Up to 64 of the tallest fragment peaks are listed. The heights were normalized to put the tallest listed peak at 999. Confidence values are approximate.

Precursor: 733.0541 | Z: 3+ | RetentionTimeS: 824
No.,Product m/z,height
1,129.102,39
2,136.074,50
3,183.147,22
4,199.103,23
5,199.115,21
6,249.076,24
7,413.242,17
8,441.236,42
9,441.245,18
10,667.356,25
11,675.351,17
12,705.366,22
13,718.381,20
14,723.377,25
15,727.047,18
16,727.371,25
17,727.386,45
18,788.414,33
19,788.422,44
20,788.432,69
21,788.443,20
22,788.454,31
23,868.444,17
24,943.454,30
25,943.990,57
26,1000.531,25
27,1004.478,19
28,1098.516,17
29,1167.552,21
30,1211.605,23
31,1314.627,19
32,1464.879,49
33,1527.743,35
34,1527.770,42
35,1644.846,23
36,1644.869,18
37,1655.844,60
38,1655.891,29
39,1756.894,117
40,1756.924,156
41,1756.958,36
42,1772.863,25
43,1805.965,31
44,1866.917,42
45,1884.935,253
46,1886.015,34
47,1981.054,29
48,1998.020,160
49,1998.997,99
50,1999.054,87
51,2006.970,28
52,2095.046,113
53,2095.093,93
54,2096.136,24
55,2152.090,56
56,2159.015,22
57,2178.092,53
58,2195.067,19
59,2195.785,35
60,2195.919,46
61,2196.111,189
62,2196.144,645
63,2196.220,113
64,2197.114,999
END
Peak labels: 136.074 -> Y immonium; 199.103 -> b2+; 413.242 -> a4+; 441.236 -> b4+; 705.366 -> b12++; 727.047 -> parent-H2O+++; 727.371 -> parent-NH3+++; 727.386 -> b7+; 788.422 -> y7+; 943.454 -> y16++; 1004.478 -> y9+; 1167.552 -> y10+; 1314.627 -> y11+; 1527.743 -> y13+; 1655.844 -> y14+; 1756.894 -> y15+; 1805.965 -> b16-H2O+; 1886.015 -> y16+; 1981.054 -> y17-H2O+; 1998.997 -> y17+; 2096.136 -> y18+; 2197.114 -> parent+
Possible peptides:
1. TPLETKGRFYTDSNGREIL, 0.99
Calculated monoisotopic mass: 2196.1175 Da | Precursor mass error: +10.4 ppm | Explained intensity: 39% | Bonds covered: 11 of 18 | Protein's organism: Homo sapiens | Neutral mass: 2196.140 Da

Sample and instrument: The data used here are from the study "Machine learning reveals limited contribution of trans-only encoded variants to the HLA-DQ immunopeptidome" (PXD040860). Taxonomy: Homo sapiens. Conditions of this sample: run type: fraction series; strain: IHW09061; material: HLA-homozygous B lymphoblastoid cells; medium: RPMI with 15% fetal bovine serum and sodium pyruvate; extract: HLA-DQ-bound peptides (SPVL3 antibody affinity eluate); fraction: RP-HPLC fraction 20. Note that the peptides were measured with no protease digestion. These spectra were measured on TripleTOF 5600.